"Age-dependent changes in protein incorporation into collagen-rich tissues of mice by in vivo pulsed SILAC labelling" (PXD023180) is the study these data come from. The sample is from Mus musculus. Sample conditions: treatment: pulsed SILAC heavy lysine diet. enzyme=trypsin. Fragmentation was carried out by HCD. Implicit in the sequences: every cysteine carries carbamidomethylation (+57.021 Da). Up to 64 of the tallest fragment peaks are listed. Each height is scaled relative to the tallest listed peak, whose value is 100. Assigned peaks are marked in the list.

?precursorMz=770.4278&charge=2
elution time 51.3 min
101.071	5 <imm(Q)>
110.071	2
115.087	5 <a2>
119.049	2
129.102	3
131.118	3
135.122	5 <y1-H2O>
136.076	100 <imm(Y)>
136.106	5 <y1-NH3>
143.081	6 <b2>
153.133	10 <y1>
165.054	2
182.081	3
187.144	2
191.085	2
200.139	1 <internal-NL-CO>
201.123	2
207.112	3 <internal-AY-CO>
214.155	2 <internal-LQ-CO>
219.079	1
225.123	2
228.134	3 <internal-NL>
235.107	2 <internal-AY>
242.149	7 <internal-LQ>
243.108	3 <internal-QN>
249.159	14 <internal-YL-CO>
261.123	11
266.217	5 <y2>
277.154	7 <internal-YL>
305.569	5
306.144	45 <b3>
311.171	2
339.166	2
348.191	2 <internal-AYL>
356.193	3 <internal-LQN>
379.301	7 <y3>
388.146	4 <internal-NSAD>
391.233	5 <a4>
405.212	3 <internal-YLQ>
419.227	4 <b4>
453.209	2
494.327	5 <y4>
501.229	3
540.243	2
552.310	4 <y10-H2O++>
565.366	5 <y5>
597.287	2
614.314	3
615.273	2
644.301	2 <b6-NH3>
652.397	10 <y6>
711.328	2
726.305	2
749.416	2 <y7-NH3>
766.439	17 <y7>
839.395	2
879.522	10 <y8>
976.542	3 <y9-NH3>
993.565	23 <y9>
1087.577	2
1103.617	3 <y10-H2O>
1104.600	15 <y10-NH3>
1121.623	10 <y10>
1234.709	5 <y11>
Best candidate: AAYLQNLNSADLLK(+6.02)
Confidence in the match: 99%
Chemical formula: C62[13C]6H112N18O22
Theoretical neutral mass: 1538.8400 Da
Mass error: +0.7 ppm
Matched intensity: 85%
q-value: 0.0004
Source protein: Myosin-1 (Myh1, Q5SX40)
Location: 387-400
Organism: Mus musculus
Observed mass: 1538.841 Da
Residues whose order the peaks leave open: none